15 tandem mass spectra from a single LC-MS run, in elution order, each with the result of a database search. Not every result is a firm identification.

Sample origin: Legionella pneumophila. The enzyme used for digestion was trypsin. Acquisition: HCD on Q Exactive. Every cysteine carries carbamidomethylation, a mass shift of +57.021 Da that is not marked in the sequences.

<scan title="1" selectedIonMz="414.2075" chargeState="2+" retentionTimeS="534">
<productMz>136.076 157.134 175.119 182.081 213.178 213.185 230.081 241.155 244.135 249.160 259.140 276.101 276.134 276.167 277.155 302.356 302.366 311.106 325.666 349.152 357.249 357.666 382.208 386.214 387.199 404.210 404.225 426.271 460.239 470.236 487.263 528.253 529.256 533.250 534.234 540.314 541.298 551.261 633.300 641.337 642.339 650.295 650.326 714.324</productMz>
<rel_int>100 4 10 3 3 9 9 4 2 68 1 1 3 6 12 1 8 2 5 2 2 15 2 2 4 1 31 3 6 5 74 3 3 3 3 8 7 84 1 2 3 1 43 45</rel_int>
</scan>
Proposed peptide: LYGMSTR
Confidence: tentative
Annotated peaks:
mz,ion
175.119,y1
276.167,y2
551.261,y5
276.134,y5 2+
714.324,y6
357.666,y6 2+
277.155,b2
533.250,y5-H2O
349.152,y6-NH3 2+
534.234,b5-H2O
249.160,a2
276.101,int. GMS
136.076,Y immonium

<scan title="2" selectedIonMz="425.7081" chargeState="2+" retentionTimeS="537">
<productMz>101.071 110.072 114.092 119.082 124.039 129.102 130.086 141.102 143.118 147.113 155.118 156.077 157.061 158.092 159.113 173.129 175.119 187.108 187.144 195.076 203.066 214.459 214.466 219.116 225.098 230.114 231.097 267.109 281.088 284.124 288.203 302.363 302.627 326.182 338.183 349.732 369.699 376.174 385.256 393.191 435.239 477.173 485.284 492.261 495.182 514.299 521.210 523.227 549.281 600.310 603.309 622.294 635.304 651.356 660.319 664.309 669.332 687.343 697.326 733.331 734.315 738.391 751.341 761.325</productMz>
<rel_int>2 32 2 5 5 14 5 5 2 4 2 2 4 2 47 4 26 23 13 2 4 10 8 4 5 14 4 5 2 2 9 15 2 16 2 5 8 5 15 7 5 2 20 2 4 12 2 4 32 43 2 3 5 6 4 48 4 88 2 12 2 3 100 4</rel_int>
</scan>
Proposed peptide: VSDNM[+15.9949]IR
Confidence: confident
Annotated peaks:
mz,ion
175.119,y1
288.203,y2
435.239,y3
549.281,y4
664.309,y5
751.341,y6
376.174,y6 2+
187.108,b2
158.092,y1-NH3
485.284,y4-CH4SO
600.310,y5-CH4SO
687.343,y6-CH4SO
733.331,y6-H2O
734.315,y6-NH3
284.124,b3-H2O
159.113,a2
203.066,int. SD

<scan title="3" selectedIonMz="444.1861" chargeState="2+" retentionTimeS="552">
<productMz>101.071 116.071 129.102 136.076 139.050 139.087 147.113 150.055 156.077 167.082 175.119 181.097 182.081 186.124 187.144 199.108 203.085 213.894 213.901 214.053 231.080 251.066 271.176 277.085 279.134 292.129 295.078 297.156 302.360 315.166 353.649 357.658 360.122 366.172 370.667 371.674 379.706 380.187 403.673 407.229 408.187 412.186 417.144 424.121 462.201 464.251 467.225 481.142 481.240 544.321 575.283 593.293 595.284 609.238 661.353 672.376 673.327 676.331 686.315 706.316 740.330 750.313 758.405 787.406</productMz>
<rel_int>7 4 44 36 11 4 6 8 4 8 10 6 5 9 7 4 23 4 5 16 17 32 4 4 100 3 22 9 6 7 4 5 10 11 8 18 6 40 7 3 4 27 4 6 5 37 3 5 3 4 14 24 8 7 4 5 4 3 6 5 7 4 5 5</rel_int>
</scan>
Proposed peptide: unassigned

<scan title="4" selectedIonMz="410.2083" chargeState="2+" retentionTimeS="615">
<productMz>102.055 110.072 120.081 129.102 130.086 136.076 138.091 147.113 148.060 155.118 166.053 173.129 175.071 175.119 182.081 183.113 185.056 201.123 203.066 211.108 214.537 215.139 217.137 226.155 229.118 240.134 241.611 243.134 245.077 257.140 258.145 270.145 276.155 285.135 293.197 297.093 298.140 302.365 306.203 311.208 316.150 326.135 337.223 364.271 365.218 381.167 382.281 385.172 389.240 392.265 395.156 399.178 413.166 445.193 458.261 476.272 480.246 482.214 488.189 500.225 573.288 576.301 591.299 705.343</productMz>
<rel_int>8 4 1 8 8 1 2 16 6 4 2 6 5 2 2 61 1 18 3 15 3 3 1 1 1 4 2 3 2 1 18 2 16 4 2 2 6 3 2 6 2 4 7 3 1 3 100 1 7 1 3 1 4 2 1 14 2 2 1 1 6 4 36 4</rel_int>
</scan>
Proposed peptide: EVDSIEK
Confidence: fairly confident
Annotated peaks:
mz,ion
147.113,y1
276.155,y2
389.240,y3
476.272,y4
591.299,y5
229.118,b2
129.102,y1-H2O
130.086,y1-NH3
258.145,y2-H2O
458.261,y4-H2O
573.288,y5-H2O
211.108,b2-H2O
326.135,b3-H2O
413.166,b4-H2O
102.055,a1
201.123,a2
316.150,a3
445.193,int. DSIE

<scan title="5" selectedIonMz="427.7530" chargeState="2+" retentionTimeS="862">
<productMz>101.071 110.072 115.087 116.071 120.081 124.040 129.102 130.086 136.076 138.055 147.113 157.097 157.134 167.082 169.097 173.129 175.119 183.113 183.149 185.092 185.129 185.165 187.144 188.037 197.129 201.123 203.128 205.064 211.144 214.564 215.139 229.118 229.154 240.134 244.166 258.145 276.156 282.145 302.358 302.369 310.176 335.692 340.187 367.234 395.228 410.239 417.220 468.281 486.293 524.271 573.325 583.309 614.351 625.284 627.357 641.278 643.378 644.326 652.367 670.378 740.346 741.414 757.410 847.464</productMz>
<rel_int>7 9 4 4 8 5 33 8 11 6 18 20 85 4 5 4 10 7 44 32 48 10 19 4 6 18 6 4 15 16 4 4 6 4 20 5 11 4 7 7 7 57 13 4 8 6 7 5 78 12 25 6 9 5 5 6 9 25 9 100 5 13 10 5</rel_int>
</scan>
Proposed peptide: ALPSPIEK
Confidence: fairly confident
Annotated peaks:
mz,ion
147.113,y1
276.156,y2
486.293,y4
573.325,y5
670.378,y6
335.692,y6 2+
185.129,b2
129.102,y1-H2O
130.086,y1-NH3
258.145,y2-H2O
468.281,y4-H2O
652.367,y6-H2O
157.134,a2
157.097,int. PS-CO
167.082,int. PS-H2O
183.149,int. LP-CO
185.092,int. PS
211.144,int. LP
282.145,int. PSP
340.187,int. PIE
395.228,int. LPSP
524.271,int. PSPIE

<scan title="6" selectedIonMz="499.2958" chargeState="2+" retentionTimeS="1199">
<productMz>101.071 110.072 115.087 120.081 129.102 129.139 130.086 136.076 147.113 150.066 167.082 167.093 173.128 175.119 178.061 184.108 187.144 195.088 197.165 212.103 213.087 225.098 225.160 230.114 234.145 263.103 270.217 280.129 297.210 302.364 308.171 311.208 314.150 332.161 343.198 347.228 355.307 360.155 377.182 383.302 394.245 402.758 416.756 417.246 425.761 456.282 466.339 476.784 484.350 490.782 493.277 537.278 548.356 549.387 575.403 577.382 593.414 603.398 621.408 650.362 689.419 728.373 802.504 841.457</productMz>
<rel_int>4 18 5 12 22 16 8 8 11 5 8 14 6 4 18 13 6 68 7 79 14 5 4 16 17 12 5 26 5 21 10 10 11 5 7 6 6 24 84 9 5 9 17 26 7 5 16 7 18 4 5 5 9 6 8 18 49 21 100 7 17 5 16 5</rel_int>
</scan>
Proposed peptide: unidentified

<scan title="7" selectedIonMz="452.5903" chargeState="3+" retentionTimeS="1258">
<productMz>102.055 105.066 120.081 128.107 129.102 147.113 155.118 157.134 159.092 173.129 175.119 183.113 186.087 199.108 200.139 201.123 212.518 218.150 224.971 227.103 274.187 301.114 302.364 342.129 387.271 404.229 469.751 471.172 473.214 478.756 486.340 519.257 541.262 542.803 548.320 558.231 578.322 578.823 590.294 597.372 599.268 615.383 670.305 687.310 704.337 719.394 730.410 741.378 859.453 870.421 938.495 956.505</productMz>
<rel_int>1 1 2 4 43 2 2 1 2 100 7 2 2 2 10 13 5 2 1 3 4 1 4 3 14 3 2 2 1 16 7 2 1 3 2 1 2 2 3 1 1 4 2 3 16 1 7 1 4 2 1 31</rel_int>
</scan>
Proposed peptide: not identified

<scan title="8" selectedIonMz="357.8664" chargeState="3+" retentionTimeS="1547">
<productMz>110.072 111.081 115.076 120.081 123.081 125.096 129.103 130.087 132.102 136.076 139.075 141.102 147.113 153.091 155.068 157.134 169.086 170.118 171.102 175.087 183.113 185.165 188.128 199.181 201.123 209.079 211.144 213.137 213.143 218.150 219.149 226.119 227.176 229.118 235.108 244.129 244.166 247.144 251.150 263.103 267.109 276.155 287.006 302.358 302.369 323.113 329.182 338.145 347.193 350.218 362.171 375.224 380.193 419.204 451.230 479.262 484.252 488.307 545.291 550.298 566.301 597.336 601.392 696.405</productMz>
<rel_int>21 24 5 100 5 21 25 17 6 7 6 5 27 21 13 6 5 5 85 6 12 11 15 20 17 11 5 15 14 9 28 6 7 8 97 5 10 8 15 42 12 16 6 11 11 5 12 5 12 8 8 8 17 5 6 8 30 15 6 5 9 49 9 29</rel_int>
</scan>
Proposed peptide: IDFVLHEAK
Confidence: confident
Annotated peaks:
mz,ion
147.113,y1
218.150,y2
347.193,y3
484.252,y4
597.336,y5
696.405,y6
229.118,b2
129.103,y1-H2O
130.087,y1-NH3
329.182,y3-H2O
201.123,a2
338.145,int. HEA
350.218,int. VLH
362.171,int. DFV
380.193,int. LHE
451.230,int. LHEA
479.262,int. VLHE
110.072,H immonium
120.081,F immonium

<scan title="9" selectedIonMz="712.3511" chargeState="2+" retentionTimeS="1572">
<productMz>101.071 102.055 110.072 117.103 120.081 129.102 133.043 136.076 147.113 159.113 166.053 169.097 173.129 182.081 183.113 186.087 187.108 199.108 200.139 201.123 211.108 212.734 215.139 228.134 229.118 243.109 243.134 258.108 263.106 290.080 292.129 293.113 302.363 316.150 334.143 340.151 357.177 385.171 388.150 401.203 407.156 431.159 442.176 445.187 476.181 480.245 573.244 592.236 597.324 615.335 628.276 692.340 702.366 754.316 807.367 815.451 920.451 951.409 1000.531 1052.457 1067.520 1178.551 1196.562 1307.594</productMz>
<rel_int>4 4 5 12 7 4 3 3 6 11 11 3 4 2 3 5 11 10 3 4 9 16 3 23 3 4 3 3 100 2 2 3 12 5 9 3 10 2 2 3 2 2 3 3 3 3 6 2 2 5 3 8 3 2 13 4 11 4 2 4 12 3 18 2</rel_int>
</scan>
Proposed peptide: VQEFLDSCQGIK
Confidence: confident
Annotated peaks:
mz,ion
147.113,y1
692.340,y6
807.367,y7
920.451,y8
1067.520,y9
1196.562,y10
228.134,b2
357.177,b3
129.102,y1-H2O
1178.551,y10-H2O
1307.594,y11-NH3
211.108,b2-NH3
340.151,b3-NH3
200.139,a2
316.150,int. LDS
476.181,int. LDSC
101.071,Q immonium
102.055,E immonium
120.081,F immonium
133.043,C(cam) immonium

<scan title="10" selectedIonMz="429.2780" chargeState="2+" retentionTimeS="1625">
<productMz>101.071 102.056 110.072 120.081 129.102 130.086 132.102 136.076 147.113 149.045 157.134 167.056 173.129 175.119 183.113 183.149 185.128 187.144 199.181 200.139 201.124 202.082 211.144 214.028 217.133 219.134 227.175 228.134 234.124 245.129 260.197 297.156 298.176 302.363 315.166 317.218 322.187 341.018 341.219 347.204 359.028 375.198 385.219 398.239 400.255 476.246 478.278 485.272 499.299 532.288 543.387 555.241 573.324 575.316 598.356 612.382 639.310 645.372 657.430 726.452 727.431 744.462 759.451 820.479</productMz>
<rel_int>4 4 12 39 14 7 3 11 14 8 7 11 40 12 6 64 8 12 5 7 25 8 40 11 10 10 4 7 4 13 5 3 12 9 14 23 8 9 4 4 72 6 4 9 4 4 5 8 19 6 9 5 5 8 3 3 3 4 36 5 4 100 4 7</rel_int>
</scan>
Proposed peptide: ISNIIGIK
Confidence: fairly confident
Annotated peaks:
mz,ion
147.113,y1
260.197,y2
317.218,y3
543.387,y5
657.430,y6
744.462,y7
201.124,b2
315.166,b3
598.356,b6
129.102,y1-H2O
130.086,y1-NH3
726.452,y7-H2O
727.431,y7-NH3
183.113,b2-H2O
297.156,b3-H2O
173.129,a2
341.219,int. NII
398.239,int. NIIG

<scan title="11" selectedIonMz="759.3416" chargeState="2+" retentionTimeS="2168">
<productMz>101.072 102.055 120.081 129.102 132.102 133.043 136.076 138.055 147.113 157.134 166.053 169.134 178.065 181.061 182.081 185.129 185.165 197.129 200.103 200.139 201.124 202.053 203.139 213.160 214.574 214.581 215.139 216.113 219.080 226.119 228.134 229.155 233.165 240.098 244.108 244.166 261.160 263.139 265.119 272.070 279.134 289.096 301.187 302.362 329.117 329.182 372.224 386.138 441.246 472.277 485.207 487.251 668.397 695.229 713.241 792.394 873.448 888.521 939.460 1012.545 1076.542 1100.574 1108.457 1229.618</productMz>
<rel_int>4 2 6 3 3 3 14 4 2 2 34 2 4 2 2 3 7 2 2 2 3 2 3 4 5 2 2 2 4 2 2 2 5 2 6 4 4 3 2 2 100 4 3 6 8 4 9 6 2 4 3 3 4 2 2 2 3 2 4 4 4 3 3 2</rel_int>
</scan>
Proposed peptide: unknown

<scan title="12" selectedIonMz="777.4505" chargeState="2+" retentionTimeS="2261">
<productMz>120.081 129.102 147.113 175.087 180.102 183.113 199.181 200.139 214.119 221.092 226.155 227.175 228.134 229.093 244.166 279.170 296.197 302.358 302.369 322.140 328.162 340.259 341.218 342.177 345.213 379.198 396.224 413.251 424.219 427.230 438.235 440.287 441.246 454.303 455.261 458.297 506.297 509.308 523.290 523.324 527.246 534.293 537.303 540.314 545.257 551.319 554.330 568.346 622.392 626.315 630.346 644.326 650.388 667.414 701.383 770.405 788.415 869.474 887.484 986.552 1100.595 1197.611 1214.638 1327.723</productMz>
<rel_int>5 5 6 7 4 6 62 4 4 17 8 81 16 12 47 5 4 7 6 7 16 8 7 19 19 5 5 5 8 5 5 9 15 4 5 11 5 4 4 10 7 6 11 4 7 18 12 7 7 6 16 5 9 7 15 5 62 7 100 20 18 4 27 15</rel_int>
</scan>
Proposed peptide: ILLNNVVSAGDLTPK
Confidence: confident
Annotated peaks:
mz,ion
147.113,y1
244.166,y2
345.213,y3
458.297,y4
630.346,y6
701.383,y7
788.415,y8
887.484,y9
986.552,y10
1100.595,y11
1214.638,y12
1327.723,y13
227.175,b2
340.259,b3
454.303,b4
568.346,b5
667.414,b6
129.102,y1-H2O
226.155,y2-H2O
440.287,y4-H2O
770.405,y8-H2O
869.474,y9-H2O
1197.611,y12-NH3
551.319,b5-NH3
650.388,b6-NH3
199.181,a2
200.139,int. LN-CO
214.119,int. NV
228.134,int. LN
229.093,int. NN
328.162,int. NNV
341.218,int. LLN
342.177,int. LNN
427.230,int. NNVV
441.246,int. LNNV
455.261,int. LLNN

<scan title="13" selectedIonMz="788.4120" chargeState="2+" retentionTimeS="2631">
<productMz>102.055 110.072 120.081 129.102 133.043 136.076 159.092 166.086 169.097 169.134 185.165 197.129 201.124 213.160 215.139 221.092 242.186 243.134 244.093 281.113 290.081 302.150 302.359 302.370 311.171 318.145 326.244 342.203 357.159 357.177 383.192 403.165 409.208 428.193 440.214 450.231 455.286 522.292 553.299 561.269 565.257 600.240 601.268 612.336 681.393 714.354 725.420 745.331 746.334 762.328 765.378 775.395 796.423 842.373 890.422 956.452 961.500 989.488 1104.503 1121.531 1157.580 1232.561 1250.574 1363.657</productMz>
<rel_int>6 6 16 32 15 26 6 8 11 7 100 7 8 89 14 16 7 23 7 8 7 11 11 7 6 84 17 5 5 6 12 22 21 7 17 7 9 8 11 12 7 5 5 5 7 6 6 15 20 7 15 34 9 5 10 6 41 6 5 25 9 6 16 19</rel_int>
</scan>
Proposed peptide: unassigned

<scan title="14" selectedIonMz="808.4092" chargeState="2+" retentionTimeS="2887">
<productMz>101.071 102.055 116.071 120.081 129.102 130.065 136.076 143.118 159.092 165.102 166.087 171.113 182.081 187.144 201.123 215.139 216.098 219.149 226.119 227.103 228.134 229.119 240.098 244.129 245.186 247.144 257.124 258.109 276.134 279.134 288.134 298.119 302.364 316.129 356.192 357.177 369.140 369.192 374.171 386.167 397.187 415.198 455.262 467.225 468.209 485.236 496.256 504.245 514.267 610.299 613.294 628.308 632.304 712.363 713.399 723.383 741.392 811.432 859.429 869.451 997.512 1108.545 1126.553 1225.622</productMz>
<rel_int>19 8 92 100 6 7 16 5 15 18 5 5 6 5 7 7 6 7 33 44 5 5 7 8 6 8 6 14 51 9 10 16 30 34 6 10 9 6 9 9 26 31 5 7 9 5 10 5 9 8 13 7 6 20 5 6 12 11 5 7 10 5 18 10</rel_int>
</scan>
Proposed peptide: EWVVGGIQQEVFQP
Confidence: confident
Annotated peaks:
mz,ion
116.071,y1
244.129,y2
316.129,b2
415.198,b3
514.267,b4
628.308,b6
741.392,b7
869.451,b8
997.512,b9
1126.553,b10
1225.622,b11
226.119,y2-H2O
227.103,y2-NH3
374.171,y3-NH3
298.119,b2-H2O
397.187,b3-H2O
496.256,b4-H2O
610.299,b6-H2O
723.383,b7-H2O
1108.545,b10-H2O
102.055,a1
288.134,a2
713.399,a7
143.118,int. GI-CO
171.113,int. GI
201.123,int. EV-CO
219.149,int. VF-CO
228.134,int. GGI
229.119,int. EV
240.098,int. QE-H2O
247.144,int. VF
257.124,int. QQ
258.109,int. QE
276.134,int. FQ
356.192,int. GGIQ
357.177,int. QEV
386.167,int. QQE
485.236,int. QQEV
504.245,int. QEVF
101.071,Q immonium
120.081,F immonium
159.092,W immonium

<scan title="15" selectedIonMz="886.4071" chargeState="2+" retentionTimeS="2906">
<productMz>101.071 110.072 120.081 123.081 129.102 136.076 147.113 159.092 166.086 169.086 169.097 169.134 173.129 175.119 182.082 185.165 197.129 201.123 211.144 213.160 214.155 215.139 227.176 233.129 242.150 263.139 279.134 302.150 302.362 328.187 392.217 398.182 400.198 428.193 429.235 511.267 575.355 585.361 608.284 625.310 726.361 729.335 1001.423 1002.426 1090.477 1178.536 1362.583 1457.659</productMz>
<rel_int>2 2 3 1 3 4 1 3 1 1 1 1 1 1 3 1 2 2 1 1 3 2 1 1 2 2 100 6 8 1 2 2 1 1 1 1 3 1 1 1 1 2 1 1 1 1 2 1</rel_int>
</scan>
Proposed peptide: no peptide assigned